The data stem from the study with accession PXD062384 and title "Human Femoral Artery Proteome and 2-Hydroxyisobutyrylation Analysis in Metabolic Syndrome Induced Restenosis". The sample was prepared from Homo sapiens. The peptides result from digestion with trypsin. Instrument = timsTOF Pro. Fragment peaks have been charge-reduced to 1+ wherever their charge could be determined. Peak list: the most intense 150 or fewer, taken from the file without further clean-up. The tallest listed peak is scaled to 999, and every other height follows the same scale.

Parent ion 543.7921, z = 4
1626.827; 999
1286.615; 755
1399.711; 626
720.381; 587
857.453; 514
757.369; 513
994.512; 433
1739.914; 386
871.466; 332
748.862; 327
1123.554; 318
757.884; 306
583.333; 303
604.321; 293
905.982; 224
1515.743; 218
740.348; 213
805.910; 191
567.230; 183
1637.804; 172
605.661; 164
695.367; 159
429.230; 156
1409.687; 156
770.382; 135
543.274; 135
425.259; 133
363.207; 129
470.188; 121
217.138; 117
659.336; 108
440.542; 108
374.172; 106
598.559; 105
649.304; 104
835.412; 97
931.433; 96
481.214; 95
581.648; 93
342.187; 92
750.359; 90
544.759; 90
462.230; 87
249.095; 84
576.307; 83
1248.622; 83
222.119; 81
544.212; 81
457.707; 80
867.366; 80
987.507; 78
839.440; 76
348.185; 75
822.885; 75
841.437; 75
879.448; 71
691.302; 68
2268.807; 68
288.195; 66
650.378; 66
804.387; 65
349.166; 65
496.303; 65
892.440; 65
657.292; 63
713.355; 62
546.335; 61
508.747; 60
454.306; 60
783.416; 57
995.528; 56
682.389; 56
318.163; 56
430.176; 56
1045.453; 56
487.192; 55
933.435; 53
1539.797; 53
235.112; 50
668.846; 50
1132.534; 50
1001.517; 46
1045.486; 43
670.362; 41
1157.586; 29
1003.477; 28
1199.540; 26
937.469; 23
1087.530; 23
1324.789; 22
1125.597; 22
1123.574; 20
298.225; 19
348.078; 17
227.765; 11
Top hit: VVYALLNLYEHHHSAHLR
Est. probability: 99%
Mods: none | Molecular formula: C100H150N30O25 | Precursor mass error: +0.2 ppm | Bond coverage: 13 of 17 | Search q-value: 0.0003
Matched peaks: y3+ = 425.259 | y4+ = 496.303 | y5+ = 583.333 | y7+ = 857.453 | y7++ = 429.230 | y8+ = 994.512 | y9+ = 1123.554 | y10+ = 1286.615 | y11+ = 1399.711 | y12++ = 757.369 | y13+ = 1626.827 | y14+ = 1739.914 | y15++ = 905.982 | y15+++ = 604.321 | y16++ = 987.507 | b5+ = 546.335 | y7-H2O+ = 839.440 | y12-NH3++ = 748.862 | YEH internal = 430.176 | LLNL internal = 454.306 | YEHH internal = 567.230